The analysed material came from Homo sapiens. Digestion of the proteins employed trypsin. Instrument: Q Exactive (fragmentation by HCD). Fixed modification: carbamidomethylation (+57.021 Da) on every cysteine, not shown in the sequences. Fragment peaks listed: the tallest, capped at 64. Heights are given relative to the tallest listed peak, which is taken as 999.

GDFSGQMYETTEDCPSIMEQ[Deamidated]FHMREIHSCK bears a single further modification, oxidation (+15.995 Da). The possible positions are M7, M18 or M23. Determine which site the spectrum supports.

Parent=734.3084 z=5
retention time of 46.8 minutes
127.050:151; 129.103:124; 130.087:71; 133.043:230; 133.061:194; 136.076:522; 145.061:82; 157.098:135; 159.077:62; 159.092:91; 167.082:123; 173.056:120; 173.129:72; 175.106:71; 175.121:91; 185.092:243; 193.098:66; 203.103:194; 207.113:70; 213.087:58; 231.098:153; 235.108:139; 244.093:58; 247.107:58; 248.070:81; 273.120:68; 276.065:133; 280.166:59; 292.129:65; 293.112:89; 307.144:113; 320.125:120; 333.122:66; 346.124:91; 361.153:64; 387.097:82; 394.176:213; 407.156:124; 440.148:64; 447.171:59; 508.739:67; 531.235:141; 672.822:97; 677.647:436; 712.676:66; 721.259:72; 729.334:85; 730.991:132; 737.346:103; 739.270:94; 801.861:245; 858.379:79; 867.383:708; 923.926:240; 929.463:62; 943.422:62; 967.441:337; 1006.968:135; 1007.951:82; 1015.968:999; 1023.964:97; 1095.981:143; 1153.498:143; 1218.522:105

The site is M7, and the peptide is written GDFSGQM[Oxidation]YETTEDCPSIMEQ[Deamidated]FHMREIHSCK. Fits M7, not M18: y16 3+ at 677.647, y13 2+ at 867.383 and y16 2+ at 1015.968. Ion evidence (y16 3+ at 677.647, y13 2+ at 867.383 and y16 2+ at 1015.968) fits M7, not M23.

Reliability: high, 98%
Peak assignments: 129.103 -> y1-H2O; 130.087 -> y1-NH3; 133.043 -> C(cam) immonium; 136.076 -> Y immonium; 145.061 -> a2; 157.098 -> int. PS-CO; 167.082 -> int. PS-H2O; 173.056 -> b2; 185.092 -> int. PS; 203.103 -> int. TT; 207.113 -> int. FS-CO; 213.087 -> int. ET-H2O; 231.098 -> int. ET; 235.108 -> int. FS; 248.070 -> int. SC; 273.120 -> int. SGQ; 276.065 -> int. DC; 292.129 -> a3; 293.112 -> int. YE; 307.144 -> y2; 320.125 -> b3; 333.122 -> int. GQM[Oxidation]; 346.124 -> int. TED; 394.176 -> y3; 407.156 -> b4; 440.148 -> int. M[Oxidation]YE; 447.171 -> int. TTED; 531.235 -> y4; 672.822 -> y10 2+; 677.647 -> y16 3+; 721.259 -> b7-H2O; 730.991 -> y17 3+; 737.346 -> y11 2+; 739.270 -> b7; 801.861 -> y12 2+; 858.379 -> y13-H2O 2+; 867.383 -> y13 2+; 923.926 -> y14 2+; 929.463 -> y7; 967.441 -> y15 2+; 1006.968 -> y16-H2O 2+; 1015.968 -> y16 2+; 1095.981 -> y17 2+; 1153.498 -> y18 2+